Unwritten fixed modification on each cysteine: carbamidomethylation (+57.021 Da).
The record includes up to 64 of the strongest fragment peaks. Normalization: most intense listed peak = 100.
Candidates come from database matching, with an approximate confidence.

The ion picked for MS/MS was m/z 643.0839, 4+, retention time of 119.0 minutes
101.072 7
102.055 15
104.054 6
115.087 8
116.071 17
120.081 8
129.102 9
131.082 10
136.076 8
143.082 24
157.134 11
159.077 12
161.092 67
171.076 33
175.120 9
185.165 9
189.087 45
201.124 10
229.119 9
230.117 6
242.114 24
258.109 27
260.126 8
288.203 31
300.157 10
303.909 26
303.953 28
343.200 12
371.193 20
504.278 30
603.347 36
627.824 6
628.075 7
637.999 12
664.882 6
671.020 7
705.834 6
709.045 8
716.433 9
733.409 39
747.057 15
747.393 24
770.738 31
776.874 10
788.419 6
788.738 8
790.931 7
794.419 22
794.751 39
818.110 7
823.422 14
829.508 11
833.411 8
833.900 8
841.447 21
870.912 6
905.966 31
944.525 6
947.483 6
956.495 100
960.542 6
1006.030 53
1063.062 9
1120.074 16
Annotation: y16++ = 956.495, a2 = 161.092, y17++ = 1006.030, b2 = 189.087, y21+++ isotope = 794.751, y12++ = 733.409, y5 = 603.347, b2-H2O = 171.076, y20+++ = 770.738, y2 = 288.203, y15++ = 905.966, y4 = 504.278, internal-AAD = 258.109, b3-H2O = 242.114, y19+++ isotope = 747.393, internal-AA = 143.082, y21+++ = 794.419, y14++ = 841.447, internal-AADL = 371.193, y19++ = 1120.074, imm E = 102.055, y19+++ = 747.057, y22+++ = 823.422, y16+++ = 637.999, internal-SA = 159.077, y7 = 829.508, internal-VT = 201.124, internal-ADL = 300.157, internal-SA-CO = 131.082, y6 = 716.433, y1 = 175.120, internal-DL = 229.119, b3 = 260.126, internal-AA-CO = 115.087, y13++ = 790.931, y17+++ = 671.020, b16++ = 870.912, y11++ = 664.882, y16-H2O++ = 947.483
Best candidate: TSAADLVTETDHRVEDLIVSELR
Estimated confidence: 0.99
Modified residues: none
Chemical formula: C108H181N31O41
Calculated mass: 2568.3031 Da
Precursor error: +1.3 ppm
Share of listed intensity explained: 79%
Bond coverage: 17 of 22
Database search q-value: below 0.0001
Protein: Inositol monophosphatase 2 (Impa2, Q91UZ5)
Location: 50-72
Organism: Mus musculus
Order not shown by the fragments: D5-L6, R13-D16, S20-E21

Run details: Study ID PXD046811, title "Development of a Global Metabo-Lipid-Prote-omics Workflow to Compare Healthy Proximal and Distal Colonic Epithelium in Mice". Organism: Mus musculus. Sample details: genotype: wild type; health: healthy. The peptides come from proteins digested with trypsin. MS instrument: Q Exactive HF-X | fragmentation: HCD.